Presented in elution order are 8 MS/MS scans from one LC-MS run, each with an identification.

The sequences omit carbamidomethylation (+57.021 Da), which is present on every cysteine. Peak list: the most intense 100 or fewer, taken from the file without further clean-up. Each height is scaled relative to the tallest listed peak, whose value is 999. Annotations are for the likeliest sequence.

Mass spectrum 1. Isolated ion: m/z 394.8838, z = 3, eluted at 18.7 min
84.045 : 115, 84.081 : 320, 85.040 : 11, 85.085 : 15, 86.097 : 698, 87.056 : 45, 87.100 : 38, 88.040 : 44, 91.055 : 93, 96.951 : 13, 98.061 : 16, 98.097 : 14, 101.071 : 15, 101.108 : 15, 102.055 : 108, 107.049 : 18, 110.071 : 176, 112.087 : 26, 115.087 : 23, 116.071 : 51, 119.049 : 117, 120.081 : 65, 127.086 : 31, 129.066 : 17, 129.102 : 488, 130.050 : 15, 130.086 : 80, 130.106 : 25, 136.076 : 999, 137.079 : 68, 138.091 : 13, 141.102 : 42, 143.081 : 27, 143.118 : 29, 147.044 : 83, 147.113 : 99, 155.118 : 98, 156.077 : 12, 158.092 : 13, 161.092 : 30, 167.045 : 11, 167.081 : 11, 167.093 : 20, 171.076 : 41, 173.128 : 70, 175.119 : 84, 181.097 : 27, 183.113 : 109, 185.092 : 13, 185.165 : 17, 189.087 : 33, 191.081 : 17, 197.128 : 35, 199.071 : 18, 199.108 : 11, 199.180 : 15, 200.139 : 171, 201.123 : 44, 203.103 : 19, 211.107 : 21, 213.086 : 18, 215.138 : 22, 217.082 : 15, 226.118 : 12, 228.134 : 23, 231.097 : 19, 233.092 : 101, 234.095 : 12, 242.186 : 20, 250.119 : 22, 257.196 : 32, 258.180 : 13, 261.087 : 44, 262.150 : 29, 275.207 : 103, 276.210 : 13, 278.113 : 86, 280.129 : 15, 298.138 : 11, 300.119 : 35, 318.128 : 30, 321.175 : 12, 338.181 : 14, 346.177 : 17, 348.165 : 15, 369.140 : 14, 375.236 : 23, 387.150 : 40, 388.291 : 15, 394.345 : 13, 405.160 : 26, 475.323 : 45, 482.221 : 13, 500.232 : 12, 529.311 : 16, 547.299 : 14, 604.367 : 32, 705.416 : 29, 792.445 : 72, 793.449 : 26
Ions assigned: 147.113 y1 +K; 275.207 y2 +K; 388.291 y3 +I; 475.323 y4 +S; 604.367 y5 +E; 705.416 y6 +T; 792.445 y7 +S; 278.113 b2 +YN; 129.102 y1-H2O; 130.086 y1-NH3; 257.196 y2-H2O; 258.180 y2-NH3; 261.087 b2-NH3; 250.119 a2; 300.119 int. STE-H2O; 318.128 int. STE; 405.160 int. STES; 84.045 immonium E-H2O; 84.081 immonium K-NH3; 86.097 immonium L/I; 87.056 immonium N; 101.108 immonium K; 102.055 immonium E; 136.076 immonium Y; 85.085 immonium K-NH3 isotope; 87.100 immonium L/I isotope; 130.106 y1-H2O isotope; 137.079 immonium Y isotope; 276.210 y2 isotope; 793.449 y7 isotope
Best hit: YNISTESIKK
Certainty: confident, 99%
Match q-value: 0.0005; Observed mass: 1181.630 Da; Stretches of unproven order: Y1-N2

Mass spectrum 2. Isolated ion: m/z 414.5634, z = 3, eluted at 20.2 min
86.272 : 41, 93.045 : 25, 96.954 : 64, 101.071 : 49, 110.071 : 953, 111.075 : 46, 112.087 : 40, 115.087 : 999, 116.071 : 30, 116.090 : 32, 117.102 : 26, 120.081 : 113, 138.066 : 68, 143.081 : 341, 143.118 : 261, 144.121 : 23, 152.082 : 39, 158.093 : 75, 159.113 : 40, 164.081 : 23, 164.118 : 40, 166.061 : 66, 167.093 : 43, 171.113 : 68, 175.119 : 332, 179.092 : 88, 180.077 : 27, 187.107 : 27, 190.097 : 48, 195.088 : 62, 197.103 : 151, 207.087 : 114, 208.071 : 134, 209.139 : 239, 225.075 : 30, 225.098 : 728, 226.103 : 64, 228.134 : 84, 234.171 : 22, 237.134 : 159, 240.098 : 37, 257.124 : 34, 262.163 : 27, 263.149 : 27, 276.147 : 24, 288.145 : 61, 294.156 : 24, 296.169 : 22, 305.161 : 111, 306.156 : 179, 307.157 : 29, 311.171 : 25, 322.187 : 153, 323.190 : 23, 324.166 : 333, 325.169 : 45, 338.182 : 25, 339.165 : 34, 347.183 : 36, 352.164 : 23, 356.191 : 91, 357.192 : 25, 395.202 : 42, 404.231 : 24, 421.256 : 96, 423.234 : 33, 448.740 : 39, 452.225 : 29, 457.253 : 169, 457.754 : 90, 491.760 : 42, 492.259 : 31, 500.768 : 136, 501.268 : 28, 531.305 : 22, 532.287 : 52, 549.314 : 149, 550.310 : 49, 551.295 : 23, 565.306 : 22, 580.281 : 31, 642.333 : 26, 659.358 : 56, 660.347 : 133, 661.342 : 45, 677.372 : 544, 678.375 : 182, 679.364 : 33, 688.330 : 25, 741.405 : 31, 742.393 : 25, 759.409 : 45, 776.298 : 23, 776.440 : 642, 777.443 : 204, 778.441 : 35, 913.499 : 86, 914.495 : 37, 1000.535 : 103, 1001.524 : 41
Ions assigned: 175.119 y1 +R; 322.187 y2 +F; 421.256 y3 +V; 549.314 y4 +Q; 677.372 y5 +Q; 776.440 y6 +V; 913.499 y7 +H; 457.253 y7 2+; 1000.535 y8 +S; 500.768 y8 2+; 143.081 b2 +AA; 565.306 b6; 158.093 y1-NH3; 305.161 y2-NH3; 404.231 y3-NH3; 531.305 y4-H2O; 532.287 y4-NH3; 660.347 y5-NH3; 759.409 y6-NH3; 448.740 y7-NH3 2+; 491.760 y8-H2O 2+; 311.171 b4-H2O; 338.182 b7-H2O 2+; 115.087 a2; 143.118 int. AV-CO; 159.113 int. VS-CO; 171.113 int. AV; 187.107 int. VS; 197.103 int. SH-CO; 207.087 int. SH-H2O; 209.139 int. HV-CO; 225.098 int. SH; 228.134 int. VQ; 237.134 int. HV; 257.124 int. QQ; 306.156 int. VSH-H2O; 324.166 int. VSH; 356.191 int. VQQ; 395.202 int. AVSH; 423.234 int. VSHV; 452.225 int. SHVQ; 101.071 immonium Q; 110.071 immonium H; 112.087 immonium R-NH3; 120.081 immonium F; 111.075 immonium H isotope; 116.090 a2 isotope; 144.121 int. AV-CO isotope; 226.103 int. SH isotope; 307.157 int. VSH-H2O isotope; 323.190 y2 isotope; 325.169 int. VSH isotope; 357.192 int. VQQ isotope; 457.754 y7 2+ isotope; 492.259 y8-H2O 2+ isotope; 501.268 y8 2+ isotope; 678.375 y5 isotope; 777.443 y6 isotope; 778.441 y6 2nd isotope; 914.495 y7 isotope
Best hit: AAVSHVQQVFR
Certainty: confident, 99%
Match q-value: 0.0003; Observed mass: 1240.668 Da; Stretches of unproven order: none

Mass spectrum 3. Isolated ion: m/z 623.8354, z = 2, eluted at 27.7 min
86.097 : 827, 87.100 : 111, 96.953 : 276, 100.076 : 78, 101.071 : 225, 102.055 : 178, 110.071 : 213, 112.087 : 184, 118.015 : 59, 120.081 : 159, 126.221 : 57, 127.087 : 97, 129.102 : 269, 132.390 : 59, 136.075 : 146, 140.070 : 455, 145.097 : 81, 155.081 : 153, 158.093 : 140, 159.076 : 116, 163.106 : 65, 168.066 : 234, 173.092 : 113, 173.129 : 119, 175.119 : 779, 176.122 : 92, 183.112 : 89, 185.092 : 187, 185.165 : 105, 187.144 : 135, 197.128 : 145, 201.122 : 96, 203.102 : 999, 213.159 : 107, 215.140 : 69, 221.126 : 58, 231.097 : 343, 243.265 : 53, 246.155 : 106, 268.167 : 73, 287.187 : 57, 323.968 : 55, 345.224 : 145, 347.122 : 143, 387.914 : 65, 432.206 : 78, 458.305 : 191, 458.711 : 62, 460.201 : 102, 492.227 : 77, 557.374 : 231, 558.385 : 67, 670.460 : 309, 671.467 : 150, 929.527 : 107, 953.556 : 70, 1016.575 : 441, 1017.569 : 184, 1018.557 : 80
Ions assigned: 175.119 y1 +R; 246.155 y2 +A; 345.224 y3 +V; 458.305 y4 +I; 557.374 y5 +V; 670.460 y6 +I; 1016.575 y10; 231.097 b2 +TE; 158.093 y1-NH3; 203.102 a2; 185.165 int. IV-CO; 213.159 int. IV; 86.097 immonium L/I; 102.055 immonium E; 112.087 immonium R-NH3; 87.100 immonium L/I isotope; 176.122 y1 isotope; 671.467 y6 isotope
Best hit: TESGSDIVIVAR
Certainty: confident, 99%
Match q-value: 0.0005; Observed mass: 1245.656 Da; Stretches of unproven order: T1-E2, S3-D6

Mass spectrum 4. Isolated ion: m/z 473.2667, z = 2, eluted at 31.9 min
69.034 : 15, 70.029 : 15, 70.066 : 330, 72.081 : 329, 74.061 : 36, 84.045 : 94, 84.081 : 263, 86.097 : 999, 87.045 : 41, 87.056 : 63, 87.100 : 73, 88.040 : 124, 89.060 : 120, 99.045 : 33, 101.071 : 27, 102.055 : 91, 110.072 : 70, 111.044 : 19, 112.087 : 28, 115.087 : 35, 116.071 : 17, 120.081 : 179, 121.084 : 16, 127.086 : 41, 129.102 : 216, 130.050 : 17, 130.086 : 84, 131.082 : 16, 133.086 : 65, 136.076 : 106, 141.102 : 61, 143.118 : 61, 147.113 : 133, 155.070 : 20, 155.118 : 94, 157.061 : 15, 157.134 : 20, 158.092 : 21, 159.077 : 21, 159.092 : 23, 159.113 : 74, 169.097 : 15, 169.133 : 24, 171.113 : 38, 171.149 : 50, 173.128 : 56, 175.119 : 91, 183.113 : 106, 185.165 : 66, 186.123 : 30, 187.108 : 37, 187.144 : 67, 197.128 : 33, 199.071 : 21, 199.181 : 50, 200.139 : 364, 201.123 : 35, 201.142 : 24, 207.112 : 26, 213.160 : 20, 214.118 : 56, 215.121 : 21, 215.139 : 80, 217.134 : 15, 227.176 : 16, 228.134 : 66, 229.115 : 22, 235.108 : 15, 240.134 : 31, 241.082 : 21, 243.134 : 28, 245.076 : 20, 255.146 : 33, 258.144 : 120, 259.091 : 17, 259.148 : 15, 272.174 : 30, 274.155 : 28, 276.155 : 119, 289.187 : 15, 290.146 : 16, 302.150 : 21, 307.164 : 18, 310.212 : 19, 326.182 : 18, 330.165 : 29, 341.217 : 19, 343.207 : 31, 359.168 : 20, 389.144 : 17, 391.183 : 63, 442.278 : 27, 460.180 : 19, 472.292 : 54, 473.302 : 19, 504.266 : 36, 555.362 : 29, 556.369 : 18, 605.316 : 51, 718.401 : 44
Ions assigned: 147.113 y1 +K; 276.155 y2 +E; 391.183 y3 +D; 504.266 y4 +L; 605.316 y5 +T; 718.401 y6 +L; 228.134 b2 +NL; 341.217 b3 +L; 129.102 y1-H2O; 130.086 y1-NH3; 258.144 y2-H2O; 87.056 a1; 200.139 a2; 330.165 int. TLD; 74.061 immonium T; 84.045 immonium E-H2O; 84.081 immonium K-NH3; 86.097 immonium L/I; 88.040 immonium D; 102.055 immonium E; 87.100 immonium L/I isotope; 201.142 a2 isotope; 259.148 y2-H2O isotope
Best hit: NLLTLDEK
Certainty: confident, 99%
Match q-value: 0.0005; Observed mass: 944.519 Da; Stretches of unproven order: N1-L2

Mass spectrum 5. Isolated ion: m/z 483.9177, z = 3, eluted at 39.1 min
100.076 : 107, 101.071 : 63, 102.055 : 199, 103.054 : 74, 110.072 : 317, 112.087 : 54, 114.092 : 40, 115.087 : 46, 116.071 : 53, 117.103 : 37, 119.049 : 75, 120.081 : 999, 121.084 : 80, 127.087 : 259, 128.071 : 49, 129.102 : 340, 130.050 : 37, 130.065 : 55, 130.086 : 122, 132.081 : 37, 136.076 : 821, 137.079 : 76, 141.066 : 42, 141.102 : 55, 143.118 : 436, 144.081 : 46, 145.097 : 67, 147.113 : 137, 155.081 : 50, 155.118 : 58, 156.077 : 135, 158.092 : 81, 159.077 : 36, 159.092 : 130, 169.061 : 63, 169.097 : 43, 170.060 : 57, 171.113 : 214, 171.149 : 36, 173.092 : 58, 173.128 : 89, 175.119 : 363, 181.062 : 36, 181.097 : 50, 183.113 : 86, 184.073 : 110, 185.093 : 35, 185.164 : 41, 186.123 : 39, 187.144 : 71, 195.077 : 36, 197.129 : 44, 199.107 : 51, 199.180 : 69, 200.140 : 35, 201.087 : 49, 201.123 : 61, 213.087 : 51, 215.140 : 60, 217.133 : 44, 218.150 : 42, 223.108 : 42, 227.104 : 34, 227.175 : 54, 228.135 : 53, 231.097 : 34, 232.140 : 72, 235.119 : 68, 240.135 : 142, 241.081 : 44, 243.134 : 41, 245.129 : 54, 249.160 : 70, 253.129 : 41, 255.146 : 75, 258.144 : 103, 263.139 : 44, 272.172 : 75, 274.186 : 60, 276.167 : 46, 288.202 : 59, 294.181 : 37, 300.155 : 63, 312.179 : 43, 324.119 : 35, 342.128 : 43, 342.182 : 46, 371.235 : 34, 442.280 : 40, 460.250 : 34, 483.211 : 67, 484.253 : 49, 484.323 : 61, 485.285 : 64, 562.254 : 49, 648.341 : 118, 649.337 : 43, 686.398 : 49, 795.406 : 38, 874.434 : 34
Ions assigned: 175.119 y1 +R; 272.172 y2 +P; 371.235 y3 +V; 186.123 y3 2+; 648.341 y5 +YN; 874.434 y7 +PE; 171.113 b2 +VA; 300.155 b3 +E; 158.092 y1-NH3; 255.146 y2-NH3; 143.118 a2; 102.055 immonium E; 112.087 immonium R-NH3; 136.076 immonium Y; 137.079 immonium Y isotope
Best hit: VAELYPEYNVPR
Certainty: fairly confident, 95%
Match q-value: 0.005; Observed mass: 1448.731 Da; Stretches of unproven order: V1-A2, L4-Y5, P6-E7, Y8-N9

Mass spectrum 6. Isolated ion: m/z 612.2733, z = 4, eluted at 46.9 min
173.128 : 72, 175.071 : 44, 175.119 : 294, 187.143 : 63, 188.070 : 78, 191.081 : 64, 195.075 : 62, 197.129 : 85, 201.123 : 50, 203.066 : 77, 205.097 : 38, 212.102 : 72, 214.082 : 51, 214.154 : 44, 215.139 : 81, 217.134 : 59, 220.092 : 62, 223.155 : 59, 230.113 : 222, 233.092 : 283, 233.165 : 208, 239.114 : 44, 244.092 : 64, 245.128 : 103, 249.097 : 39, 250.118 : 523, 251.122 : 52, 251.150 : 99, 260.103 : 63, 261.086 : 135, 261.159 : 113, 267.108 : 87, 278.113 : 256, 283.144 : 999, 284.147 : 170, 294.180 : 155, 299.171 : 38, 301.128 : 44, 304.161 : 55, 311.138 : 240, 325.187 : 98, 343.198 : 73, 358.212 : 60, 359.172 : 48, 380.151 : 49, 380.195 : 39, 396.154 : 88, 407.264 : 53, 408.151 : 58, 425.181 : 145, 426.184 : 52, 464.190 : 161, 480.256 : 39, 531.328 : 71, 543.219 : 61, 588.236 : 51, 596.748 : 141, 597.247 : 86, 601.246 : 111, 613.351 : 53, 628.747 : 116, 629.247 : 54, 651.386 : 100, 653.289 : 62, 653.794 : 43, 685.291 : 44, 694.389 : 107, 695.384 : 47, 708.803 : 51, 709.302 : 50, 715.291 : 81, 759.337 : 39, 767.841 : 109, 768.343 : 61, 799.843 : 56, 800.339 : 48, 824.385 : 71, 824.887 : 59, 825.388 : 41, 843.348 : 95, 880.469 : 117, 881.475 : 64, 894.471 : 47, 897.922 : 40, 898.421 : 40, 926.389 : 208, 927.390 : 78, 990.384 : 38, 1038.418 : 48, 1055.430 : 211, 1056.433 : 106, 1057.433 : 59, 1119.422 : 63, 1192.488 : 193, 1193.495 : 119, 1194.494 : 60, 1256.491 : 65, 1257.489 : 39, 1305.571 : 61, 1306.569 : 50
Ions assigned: 175.119 y1 +R; 304.161 y2 +E; 464.190 y3 +C; 601.246 y4 +H; 301.128 y4 2+; 715.291 y5 +N; 843.348 y6 +Q; 990.384 y7 +M(+15.99); 1119.422 y8 +E; 1256.491 y9 +H; 628.747 y9 2+; 685.291 y10 2+ +L; 799.843 y12 2+ +TQ; 311.138 b2 +FY; 425.181 b3 +N; 588.236 b4 +Y; 926.389 y7-CH4SO; 1055.430 y8-CH4SO; 1192.488 y9-CH4SO; 596.748 y9-CH4SO 2+; 1305.571 y10-CH4SO; 653.289 y10-CH4SO 2+; 767.841 y12-CH4SO 2+; 408.151 b3-NH3; 283.144 a2; 325.187 int. LTQ-H2O; 343.198 int. LTQ; 380.195 int. LHE; 480.256 int. TQLH; 284.147 a2 isotope; 426.184 b3 isotope; 597.247 y9-CH4SO 2+ isotope; 629.247 y9 2+ isotope; 653.794 y10-CH4SO 2+ isotope; 768.343 y12-CH4SO 2+ isotope; 800.339 y12 2+ isotope; 927.390 y7-CH4SO isotope; 1056.433 y8-CH4SO isotope; 1057.433 y8-CH4SO 2nd isotope; 1193.495 y9-CH4SO isotope; 1194.494 y9-CH4SO 2nd isotope; 1257.489 y9 isotope; 1306.569 y10-CH4SO isotope
Best hit: FYNYFLTQLHEM(+15.99)QNHCER
Certainty: confident, 99%
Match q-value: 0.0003; Observed mass: 2445.064 Da; Stretches of unproven order: F1-Y2, F5-L6, T7-Q8

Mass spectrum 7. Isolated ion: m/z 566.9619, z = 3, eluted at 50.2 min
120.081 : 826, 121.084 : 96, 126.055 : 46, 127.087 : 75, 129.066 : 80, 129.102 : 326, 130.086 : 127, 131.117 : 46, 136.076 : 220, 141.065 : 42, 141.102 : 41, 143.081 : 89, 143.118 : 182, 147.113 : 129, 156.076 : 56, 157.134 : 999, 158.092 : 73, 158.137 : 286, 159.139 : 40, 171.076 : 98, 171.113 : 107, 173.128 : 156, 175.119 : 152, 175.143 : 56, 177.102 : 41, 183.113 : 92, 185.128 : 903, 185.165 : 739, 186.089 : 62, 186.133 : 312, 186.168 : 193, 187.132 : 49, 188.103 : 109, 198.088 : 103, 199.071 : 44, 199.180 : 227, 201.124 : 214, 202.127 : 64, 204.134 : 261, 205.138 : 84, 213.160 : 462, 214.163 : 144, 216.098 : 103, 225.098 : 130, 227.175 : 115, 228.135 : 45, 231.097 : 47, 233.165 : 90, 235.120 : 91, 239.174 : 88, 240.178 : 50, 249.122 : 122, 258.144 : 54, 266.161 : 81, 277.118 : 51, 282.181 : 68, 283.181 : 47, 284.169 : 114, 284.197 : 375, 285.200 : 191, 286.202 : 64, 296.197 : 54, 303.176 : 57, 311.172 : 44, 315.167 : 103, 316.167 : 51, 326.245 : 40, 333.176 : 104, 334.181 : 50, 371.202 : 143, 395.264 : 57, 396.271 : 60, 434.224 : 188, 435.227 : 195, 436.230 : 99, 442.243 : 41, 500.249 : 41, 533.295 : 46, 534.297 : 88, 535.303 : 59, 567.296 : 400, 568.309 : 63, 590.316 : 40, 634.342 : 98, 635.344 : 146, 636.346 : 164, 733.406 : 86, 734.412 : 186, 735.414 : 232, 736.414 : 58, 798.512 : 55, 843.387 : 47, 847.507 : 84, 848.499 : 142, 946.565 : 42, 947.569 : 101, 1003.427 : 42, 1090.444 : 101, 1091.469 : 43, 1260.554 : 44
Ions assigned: 147.113 y1 +K; 284.169 y2 +H; 371.202 y3 +S; 500.249 y4 +E; 843.387 y7 +DDL; 1003.427 y8 +C; 1090.444 y9 +S; 1260.554 y11 +GL; 213.160 b2 +VL; 326.245 b3 +L; 129.102 y1-H2O; 130.086 y1-NH3; 266.161 y2-H2O; 177.102 y3-H2O 2+; 185.165 a2; 186.168 a2 isotope; 214.163 b2 isotope
Best hit: VLLLGLSCDDLESHK
Certainty: confident, 99%
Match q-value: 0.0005; Observed mass: 1697.864 Da; Stretches of unproven order: V1-L2, G5-L6, D9-L11

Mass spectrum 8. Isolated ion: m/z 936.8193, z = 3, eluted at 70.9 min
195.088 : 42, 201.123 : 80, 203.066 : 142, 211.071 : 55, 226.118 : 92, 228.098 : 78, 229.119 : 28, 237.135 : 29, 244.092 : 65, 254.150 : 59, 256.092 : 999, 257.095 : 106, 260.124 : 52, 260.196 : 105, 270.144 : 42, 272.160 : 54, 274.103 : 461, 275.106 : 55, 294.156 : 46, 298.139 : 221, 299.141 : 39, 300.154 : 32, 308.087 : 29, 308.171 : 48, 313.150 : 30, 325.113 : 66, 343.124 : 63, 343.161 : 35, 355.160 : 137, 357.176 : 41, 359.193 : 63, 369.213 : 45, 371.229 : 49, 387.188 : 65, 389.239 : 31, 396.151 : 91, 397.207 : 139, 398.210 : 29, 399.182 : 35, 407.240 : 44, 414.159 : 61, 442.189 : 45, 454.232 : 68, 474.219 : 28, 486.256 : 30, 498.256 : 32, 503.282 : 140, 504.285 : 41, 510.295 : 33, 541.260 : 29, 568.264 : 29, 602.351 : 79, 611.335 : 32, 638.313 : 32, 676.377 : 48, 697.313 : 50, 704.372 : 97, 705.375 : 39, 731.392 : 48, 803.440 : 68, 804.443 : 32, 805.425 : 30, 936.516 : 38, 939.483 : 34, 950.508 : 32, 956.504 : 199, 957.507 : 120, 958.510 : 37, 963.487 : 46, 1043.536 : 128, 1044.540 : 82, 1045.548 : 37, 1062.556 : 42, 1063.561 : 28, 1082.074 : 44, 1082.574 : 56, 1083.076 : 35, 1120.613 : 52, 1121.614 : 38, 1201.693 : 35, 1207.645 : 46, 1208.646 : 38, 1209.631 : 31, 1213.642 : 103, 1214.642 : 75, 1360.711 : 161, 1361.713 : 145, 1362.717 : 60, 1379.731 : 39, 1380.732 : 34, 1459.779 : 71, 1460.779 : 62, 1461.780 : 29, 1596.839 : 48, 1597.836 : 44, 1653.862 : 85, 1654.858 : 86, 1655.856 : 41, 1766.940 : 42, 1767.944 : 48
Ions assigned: 260.196 y2 +LK; 389.239 y3 +E; 503.282 y4 +N; 602.351 y5 +V; 731.392 y6 +E; 956.504 y8 +PQ; 1043.536 y9 +S; 1213.642 y11 +GL; 1360.711 y12 +F; 1459.779 y13 +V; 1596.839 y14 +H; 1653.862 y15 +G; 1766.940 y16 +L; 1082.074 y20 2+; 203.066 b2 +DS; 274.103 b3 +A; 387.188 b4 +I; 474.219 b5 +S; 371.229 y3-H2O; 486.256 y4-NH3; 939.483 y8-NH3; 256.092 b3-H2O; 359.193 a4; 195.088 int. GH; 201.123 int. IS; 226.118 int. PQ; 229.119 int. EV; 237.135 int. HV; 244.092 int. NE; 254.150 int. SAI-H2O; 260.124 int. SAT; 270.144 int. ATP; 272.160 int. SAI; 294.156 int. GHV; 298.139 int. PAE; 300.154 int. AEV; 308.171 int. LGH; 313.150 int. SPQ; 343.161 int. EVN; 355.160 int. PQE; 357.176 int. QEV; 397.207 int. PAEV; 407.240 int. VLGH; 442.189 int. SPQE; 454.232 int. PQEV; 510.295 int. PAEVL; 697.313 int. PQEVNE; 257.095 b3-H2O isotope; 275.106 b3 isotope; 299.141 int. PAE isotope; 398.210 int. PAEV isotope; 504.285 y4 isotope; 957.507 y8 isotope; 958.510 y8 2nd isotope; 1044.540 y9 isotope; 1045.548 y9 2nd isotope; 1082.574 y20 2+ isotope; 1083.076 y20 2+ 2nd isotope; 1214.642 y11 isotope; 1361.713 y12 isotope; 1362.717 y12 2nd isotope; 1460.779 y13 isotope; 1461.780 y13 2nd isotope; 1597.836 y14 isotope; 1654.858 y15 isotope; 1655.856 y15 2nd isotope; 1767.944 y16 isotope
Best hit: DSAISATPAEVLGHVFGLSPQEVNELK
Certainty: confident, 99%
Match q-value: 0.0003; Observed mass: 2807.436 Da; Stretches of unproven order: D1-S2, A6-T7, P8-V11, G17-L18, P20-Q21, L26-K27

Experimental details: The digest was prepared with trypsin. The fragmentation method was HCD.